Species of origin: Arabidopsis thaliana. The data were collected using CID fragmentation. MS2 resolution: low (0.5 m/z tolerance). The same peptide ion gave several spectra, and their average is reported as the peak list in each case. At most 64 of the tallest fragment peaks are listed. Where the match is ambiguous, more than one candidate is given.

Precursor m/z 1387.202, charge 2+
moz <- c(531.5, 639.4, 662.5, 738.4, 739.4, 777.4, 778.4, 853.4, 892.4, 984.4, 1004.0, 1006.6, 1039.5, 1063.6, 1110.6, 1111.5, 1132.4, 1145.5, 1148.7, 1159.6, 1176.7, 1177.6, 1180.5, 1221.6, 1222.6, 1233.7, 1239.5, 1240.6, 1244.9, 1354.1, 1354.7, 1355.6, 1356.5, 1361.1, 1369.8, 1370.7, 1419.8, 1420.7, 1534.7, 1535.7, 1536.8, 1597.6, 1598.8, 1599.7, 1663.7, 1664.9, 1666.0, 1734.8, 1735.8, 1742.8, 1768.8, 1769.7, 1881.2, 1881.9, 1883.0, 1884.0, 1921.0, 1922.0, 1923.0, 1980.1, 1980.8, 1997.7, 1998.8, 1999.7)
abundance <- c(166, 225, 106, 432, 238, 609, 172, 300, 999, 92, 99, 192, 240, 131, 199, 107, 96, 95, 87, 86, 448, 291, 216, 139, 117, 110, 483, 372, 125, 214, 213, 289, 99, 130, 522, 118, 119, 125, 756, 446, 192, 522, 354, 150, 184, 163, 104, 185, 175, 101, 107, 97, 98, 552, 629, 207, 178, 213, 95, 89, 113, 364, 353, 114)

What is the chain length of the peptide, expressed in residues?
The peptide has 19 residues.

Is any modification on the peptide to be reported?
Yes. The peptide carries the following: an iTRAQ 8-plex tag on the N-terminus and an iTRAQ 8-plex tag on K19.

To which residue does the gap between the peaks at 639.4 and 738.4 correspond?
The residue matching the gap of 99.0 is valine (V), residue mass 99.1.

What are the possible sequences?
  [iTRAQ8plex]-LLMDDNGLGWDEAWDVTSK[iTRAQ8plex]: 0.99

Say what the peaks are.
b5+ (892.4), b11+ (1534.7), y14+ 13C (1883.0), b4+ (777.4), y14+ (1881.9), y11+ (1597.6), y8+ (1239.5), b8+ (1176.7), b11+ 13C (1535.7), y4+ (738.4), y8+ 13C (1240.6), y11+ 13C (1598.8), y5+ (853.4), b8+ 13C (1177.6), y6+ (1039.5), y4+ 13C (739.4), y3+ (639.4), b14+ 13C (1922.0), y9+ (1354.7), y7+ (1110.6), b13+ (1734.8), b12+ (1663.7), b14+ (1921.0), b13+ 13C (1735.8), b4+ 13C (778.4), b12+ 13C (1664.9), y8-H2O+ (1221.6), b7+ (1063.6), b10+ 13C (1420.7), b10+ (1419.8), b9+ (1233.7), y7+ 13C (1111.5), b3+ (662.5), b8-NH3+ (1159.6)

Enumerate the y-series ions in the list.
y3, y4, y5, y6, y7, y8, y9, y11 and y14.

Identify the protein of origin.
Alpha-glucan phosphorylase 2, cytosolic (PHS2, Q9SD76), residues 354 to 372.

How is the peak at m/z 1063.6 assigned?
The peak at m/z 1063.6 is assigned to b7+, which represents the first 7 residues (LLMDDNG), charge 1+.